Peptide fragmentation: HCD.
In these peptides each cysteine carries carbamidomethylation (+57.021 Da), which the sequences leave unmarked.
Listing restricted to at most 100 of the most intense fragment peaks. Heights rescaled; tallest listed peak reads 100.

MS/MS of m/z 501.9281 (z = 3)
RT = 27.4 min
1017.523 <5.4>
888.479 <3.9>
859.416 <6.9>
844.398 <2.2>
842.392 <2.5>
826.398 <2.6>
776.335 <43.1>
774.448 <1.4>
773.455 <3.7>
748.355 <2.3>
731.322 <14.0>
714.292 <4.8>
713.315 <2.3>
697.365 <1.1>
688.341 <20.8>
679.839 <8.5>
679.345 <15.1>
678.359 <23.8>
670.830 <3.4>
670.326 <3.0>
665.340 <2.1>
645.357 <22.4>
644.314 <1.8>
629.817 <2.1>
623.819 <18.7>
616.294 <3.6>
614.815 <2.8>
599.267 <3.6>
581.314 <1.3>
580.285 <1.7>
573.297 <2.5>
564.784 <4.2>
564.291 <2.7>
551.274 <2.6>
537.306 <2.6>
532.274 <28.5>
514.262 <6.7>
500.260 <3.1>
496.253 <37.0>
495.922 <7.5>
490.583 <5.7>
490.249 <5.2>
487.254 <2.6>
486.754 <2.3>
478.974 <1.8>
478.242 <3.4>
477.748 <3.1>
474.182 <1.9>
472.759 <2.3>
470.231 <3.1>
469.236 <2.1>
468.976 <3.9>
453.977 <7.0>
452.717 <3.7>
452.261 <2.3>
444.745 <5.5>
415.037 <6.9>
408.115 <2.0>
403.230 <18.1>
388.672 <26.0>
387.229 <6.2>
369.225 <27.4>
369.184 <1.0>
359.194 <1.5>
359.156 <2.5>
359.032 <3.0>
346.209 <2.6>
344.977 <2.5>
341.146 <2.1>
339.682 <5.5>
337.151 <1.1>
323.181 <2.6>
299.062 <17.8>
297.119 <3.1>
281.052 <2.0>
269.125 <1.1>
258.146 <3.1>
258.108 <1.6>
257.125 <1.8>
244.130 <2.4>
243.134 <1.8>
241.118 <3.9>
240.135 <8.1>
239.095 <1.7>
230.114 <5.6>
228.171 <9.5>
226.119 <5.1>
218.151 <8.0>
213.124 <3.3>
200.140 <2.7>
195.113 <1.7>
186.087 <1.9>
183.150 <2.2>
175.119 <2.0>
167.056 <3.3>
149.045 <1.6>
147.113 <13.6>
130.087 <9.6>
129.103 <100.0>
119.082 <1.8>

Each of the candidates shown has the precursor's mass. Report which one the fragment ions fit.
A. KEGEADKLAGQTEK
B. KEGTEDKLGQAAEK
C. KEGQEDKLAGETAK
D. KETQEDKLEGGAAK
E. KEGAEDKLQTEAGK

D, namely KETQEDKLEGGAAK.

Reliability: firm, 99%
Assigned peaks: y1-H2O (129.10); y1-NH3 (130.09); y1 (147.11); internal GGA (186.09); y2-H2O (200.14); y2 (218.15); internal TQ (230.11); b2-H2O (240.14); b2-NH3 (241.12); internal LE (243.13); b4 2+ (244.13); internal GGAA (257.13); internal QE (258.11); b2 (258.15); y7 2+ (323.18); internal ETQ-H2O (341.15); y4 (346.21); internal ETQ (359.16); b3 (359.19); y8 2+ (387.23); y5 (403.23); y9 2+ (444.75); b4-H2O (469.24); b4-NH3 (470.23); internal TQED (474.18); b8-H2O 2+ (477.75); b8-NH3 2+ (478.24); b8 2+ (486.75); b4 (487.25); prec-H2O 3+ (495.92); prec-NH3 3+ (496.25); y10-H2O 2+ (500.26); y6-H2O (514.26); y6 (532.27); b9 2+ (551.27); y11-H2O 2+ (564.29); y11-NH3 2+ (564.78); y11 2+ (573.30); b5-NH3 (599.27); y12-H2O 2+ (614.82); b5 (616.29); y12 2+ (623.82); y7 (645.36); b13-H2O 2+ (670.33); b13-H2O 2+ iso1 (670.83); y13 2+ (688.34); b6-H2O (713.32); b6-NH3 (714.29); b6 (731.32); y8 (773.46); b7-NH3 (842.39); b7 (859.42); y9 (888.48); y10 (1017.52)